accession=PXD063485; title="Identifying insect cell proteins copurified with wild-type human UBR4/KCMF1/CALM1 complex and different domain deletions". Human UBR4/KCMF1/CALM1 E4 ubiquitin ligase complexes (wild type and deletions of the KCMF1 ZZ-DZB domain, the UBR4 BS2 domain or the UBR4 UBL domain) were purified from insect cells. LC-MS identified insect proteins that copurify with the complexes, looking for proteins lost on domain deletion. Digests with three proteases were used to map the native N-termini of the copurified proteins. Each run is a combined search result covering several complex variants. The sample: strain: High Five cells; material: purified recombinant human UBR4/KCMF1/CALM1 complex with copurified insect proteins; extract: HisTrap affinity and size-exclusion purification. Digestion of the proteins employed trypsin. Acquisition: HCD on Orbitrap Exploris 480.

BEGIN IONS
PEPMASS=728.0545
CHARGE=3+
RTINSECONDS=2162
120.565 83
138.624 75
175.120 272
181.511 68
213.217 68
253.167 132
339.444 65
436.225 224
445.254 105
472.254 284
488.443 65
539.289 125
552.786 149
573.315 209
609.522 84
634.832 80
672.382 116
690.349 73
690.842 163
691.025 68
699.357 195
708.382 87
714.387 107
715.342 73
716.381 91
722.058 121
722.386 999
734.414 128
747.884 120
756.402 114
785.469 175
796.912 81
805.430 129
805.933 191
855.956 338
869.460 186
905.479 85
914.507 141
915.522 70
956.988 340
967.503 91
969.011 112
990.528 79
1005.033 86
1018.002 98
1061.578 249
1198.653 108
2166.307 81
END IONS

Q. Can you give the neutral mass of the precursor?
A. 2181.142 Da, found by subtracting 1.00728 from the m/z and multiplying the difference by 3.

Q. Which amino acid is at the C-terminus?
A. R, arginine.

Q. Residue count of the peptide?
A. Residue count: 18.

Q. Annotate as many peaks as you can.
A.
* 175.120 = y1
* 445.254 = y4
* 573.315 = y5
* 672.382 = y6
* 785.469 = y7
* 914.507 = y8
* 1061.578 = y9
* 1198.653 = y10
* 734.414 = y12^2
* 855.956 = y14^2
* 956.988 = y16^2
* 472.254 = b4
* 715.342 = b6
* 436.225 = b7^2
* 634.832 = b10^2
* 699.357 = b11^2
* 805.430 = b13^2
* 869.460 = b14^2
* 969.011 = b16^2
* 253.167 = b2-17
* 967.503 = b8-17
* 552.786 = b9-17^2
* 690.349 = b11-18^2
* 690.842 = b11-17^2
* 796.912 = b13-17^2
* 722.058 = parent-18^3
* 722.386 = parent-17^3
* 805.933 = b13^2 13C

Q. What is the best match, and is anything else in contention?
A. LRSDNERLHFELVQAQAR (0.99)

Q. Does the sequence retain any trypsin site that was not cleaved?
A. The chain stayed uncut after R2 and R7, which makes 2.

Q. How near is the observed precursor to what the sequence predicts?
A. From the calculated m/z, 728.0540, an error of +0.6 ppm follows.

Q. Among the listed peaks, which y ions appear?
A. y1, y4, y5, y6, y7, y8, y9, y10, y12, y14 and y16.